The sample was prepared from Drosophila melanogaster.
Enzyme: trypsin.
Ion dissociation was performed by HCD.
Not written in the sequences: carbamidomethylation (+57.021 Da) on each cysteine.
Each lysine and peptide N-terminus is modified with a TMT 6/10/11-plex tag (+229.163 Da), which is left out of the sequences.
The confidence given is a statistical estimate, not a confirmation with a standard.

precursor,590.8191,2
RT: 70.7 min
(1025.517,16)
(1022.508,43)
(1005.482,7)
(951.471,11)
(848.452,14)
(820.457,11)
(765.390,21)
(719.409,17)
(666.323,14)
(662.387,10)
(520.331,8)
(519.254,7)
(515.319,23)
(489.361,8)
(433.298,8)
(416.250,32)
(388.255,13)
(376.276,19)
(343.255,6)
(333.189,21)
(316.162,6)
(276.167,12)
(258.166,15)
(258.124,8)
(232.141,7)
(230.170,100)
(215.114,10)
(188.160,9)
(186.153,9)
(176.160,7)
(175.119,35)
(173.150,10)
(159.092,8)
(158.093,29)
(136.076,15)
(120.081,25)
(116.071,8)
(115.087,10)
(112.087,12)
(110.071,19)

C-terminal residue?
Residue: arginine (R).

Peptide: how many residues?
A total of 8 residues.

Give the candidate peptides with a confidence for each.
WVFGETGR - 0.99

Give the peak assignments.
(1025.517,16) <n/a>
(1022.508,43) <n/a>
(1005.482,7) <n/a>
(951.471,11) <n/a>
(848.452,14) <b5>
(820.457,11) <a5>
(765.390,21) <y7>
(719.409,17) <b4>
(666.323,14) <y6>
(662.387,10) <b3>
(520.331,8) <n/a>
(519.254,7) <y5>
(515.319,23) <b2>
(489.361,8) <n/a>
(433.298,8) <n/a>
(416.250,32) <b1>
(388.255,13) <a1>
(376.276,19) <n/a>
(343.255,6) <n/a>
(333.189,21) <y3>
(316.162,6) <y3-17>
(276.167,12) <n/a>
(258.166,15) <n/a>
(258.124,8) <n/a>
(232.141,7) <y2>
(230.170,100) <whole tag>
(215.114,10) <y2-17>
(188.160,9) <n/a>
(186.153,9) <n/a>
(176.160,7) <n/a>
(175.119,35) <y1>
(173.150,10) <n/a>
(159.092,8) <W immonium>
(158.093,29) <y1-17>
(136.076,15) <n/a>
(120.081,25) <F immonium>
(116.071,8) <n/a>
(115.087,10) <n/a>
(112.087,12) <R-17 immonium>
(110.071,19) <n/a>